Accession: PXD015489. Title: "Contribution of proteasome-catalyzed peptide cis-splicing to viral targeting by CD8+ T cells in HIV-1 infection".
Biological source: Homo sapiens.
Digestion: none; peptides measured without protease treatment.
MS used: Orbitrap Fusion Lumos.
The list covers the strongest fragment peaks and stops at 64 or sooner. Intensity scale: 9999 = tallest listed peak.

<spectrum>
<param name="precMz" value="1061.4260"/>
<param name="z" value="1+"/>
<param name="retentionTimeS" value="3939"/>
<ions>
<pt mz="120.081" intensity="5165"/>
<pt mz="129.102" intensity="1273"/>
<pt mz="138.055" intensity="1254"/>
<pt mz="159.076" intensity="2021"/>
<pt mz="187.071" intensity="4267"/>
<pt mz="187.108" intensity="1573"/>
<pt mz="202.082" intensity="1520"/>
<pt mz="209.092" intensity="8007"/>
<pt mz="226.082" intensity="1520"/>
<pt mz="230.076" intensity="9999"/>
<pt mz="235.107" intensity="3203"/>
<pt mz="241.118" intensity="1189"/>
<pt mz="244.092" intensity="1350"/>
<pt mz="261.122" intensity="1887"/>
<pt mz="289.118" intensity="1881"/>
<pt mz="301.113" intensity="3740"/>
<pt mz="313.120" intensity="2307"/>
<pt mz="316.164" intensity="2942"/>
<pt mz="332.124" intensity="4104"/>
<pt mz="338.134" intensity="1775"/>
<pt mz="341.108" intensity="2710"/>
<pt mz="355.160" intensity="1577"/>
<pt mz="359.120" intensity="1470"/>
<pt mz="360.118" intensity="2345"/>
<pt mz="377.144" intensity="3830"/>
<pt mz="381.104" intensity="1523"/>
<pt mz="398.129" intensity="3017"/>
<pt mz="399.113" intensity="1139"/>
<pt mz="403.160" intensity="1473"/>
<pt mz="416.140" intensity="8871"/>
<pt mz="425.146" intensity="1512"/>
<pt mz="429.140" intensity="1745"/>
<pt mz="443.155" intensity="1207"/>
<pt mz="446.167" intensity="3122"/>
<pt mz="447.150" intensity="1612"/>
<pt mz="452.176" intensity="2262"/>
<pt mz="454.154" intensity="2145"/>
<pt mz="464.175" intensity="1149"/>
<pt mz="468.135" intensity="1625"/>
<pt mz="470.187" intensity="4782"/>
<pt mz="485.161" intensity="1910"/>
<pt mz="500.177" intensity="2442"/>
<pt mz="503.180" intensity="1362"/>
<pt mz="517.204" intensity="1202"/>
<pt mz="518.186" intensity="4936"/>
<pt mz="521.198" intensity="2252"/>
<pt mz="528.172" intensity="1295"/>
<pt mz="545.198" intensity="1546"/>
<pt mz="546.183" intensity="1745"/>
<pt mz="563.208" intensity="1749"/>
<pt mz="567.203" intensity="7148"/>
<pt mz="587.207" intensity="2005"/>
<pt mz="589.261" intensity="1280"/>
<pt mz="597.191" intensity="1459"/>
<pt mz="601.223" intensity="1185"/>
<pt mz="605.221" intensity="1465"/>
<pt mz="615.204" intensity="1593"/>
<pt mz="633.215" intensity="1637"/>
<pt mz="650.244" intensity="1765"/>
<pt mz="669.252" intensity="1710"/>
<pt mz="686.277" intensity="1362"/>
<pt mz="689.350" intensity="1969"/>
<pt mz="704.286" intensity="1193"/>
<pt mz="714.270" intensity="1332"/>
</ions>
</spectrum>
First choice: GENDFSVMY
Chance of being right: 0.99
Mass error: +1.5 ppm
Matched intensity: 31%
Cleavages seen: 6 of 8
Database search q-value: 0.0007
Residues the ladder does not order: G1-E2, M8-Y9
Peaks accounted for: 120.081 (imm F), 159.076 (a2), 187.071 (b2), 301.113 (b3), 313.120 (y2), 341.108 (int END-H2O), 359.120 (int END), 377.144 (int NDF), 398.129 (b4-H2O), 399.113 (b4-NH3), 416.140 (b4), 464.175 (int NDFS), 545.198 (b5-H2O), 546.183 (b5-NH3), 563.208 (b5), 633.215 (b6-NH3), 650.244 (b6)